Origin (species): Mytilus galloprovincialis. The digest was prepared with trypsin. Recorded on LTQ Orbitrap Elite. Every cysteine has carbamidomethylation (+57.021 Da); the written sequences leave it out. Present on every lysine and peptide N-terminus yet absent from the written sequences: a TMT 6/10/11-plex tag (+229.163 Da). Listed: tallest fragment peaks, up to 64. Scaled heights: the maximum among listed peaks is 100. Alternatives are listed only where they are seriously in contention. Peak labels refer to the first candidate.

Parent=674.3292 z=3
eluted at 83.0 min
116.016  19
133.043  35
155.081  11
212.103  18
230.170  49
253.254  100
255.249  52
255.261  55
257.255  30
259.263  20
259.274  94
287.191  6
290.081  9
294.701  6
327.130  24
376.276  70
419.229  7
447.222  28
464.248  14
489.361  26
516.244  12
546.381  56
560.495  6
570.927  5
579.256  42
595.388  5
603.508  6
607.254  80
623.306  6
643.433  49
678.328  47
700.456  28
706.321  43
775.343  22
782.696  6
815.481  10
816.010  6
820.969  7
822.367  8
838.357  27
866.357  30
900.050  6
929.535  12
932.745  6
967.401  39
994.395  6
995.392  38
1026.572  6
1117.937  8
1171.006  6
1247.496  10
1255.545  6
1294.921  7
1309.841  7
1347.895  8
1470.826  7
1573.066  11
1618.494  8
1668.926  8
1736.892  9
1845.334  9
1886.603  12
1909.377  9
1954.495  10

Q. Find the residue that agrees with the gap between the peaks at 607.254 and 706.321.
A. A gap of 99.067 fits valine (V), residue mass 99.068.

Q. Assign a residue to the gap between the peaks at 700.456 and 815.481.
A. The spacing comes out at 115.025. That corresponds to aspartate (D), residue mass 115.027.

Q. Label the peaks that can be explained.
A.
- y1+ +K, 376.276
- y2+ +I, 489.361
- y3+ +G, 546.381
- y4+ +P, 643.433
- y5+ +G, 700.456
- y6+ +D, 815.481
- y8+ +PN, 1026.572
- b1+ +G, 287.191
- b2+ +C, 447.222
- b3+ +C, 607.254
- b4+ +V, 706.321
- b5+ +C, 866.357
- b6+ +E, 995.392
- a2+, 419.229
- a3+, 579.256
- a4+, 678.328
- a5+, 838.357
- a6+, 967.401
- internal GPG, 212.103
- internal PND, 327.130
- imm C(cam), 133.043
- tag ion, 230.170

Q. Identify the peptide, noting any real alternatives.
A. GCCVCEPNDGPGIK, probability 99%

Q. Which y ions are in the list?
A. y1, y2, y3, y4, y5, y6 and y8.

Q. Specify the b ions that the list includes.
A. b1, b2, b3, b4, b5 and b6.

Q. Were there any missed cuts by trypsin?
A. No.

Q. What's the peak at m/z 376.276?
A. That's y1+ at m/z 376.276, in other words the last residue (K), charge 1+.